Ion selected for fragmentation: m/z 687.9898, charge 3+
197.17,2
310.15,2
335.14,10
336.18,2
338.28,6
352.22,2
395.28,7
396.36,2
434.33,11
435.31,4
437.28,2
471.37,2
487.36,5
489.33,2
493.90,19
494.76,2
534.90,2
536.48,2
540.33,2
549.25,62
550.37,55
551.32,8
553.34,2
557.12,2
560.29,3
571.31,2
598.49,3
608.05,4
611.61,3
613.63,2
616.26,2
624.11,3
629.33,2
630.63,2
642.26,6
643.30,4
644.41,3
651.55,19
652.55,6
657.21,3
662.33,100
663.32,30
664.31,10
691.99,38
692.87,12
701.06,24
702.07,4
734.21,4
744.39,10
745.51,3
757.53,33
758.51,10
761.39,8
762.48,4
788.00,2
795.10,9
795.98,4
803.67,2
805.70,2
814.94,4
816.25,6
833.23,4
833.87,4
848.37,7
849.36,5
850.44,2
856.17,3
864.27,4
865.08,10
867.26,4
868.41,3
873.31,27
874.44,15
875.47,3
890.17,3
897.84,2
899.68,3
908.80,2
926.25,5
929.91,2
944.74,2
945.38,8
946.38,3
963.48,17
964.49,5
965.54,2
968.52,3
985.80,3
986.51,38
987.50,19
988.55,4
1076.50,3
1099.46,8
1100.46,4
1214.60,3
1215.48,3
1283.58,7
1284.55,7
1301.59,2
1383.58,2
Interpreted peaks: y2 (335.14), y3 (434.33), y3 13C (435.31), b9++ (493.90), y4 (549.25), b5 (616.26), b12++ or y11-NH3++ (651.55), y5 (662.33), y5 13C (663.32), b13-H2O++ (691.99), b13++ (701.06), b7 or y6-NH3 (744.39), b14++ (757.53), y6 (761.39), y6 13C (762.48), b15++ (814.94), y7 (848.37), b8 (873.31), b8 13C (874.44), y8 (963.48), y8 13C (964.49), b9 (986.51), b9 13C (987.50), y9 (1076.50), b10 (1099.46), b10 13C (1100.46), b11 (1214.60), b11 13C (1215.48), b12-H2O (1283.58), b12 (1301.59)
Putative peptide: (fo)-GHYTEGAELIDSVLDVC(cam)R (confidence 50%); alternatively GHYT(fo)EGAELIDSVLDVC(cam)R (confidence 30%)
Observed mass: 2060.948 Da

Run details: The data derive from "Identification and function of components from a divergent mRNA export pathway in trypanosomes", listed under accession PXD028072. Sampled organism(s): Trypanosoma cruzi Dm28c. Protease for the digest: trypsin. Data acquired on LTQ Orbitrap XL ETD. MS2 resolution: low (0.5 m/z tolerance).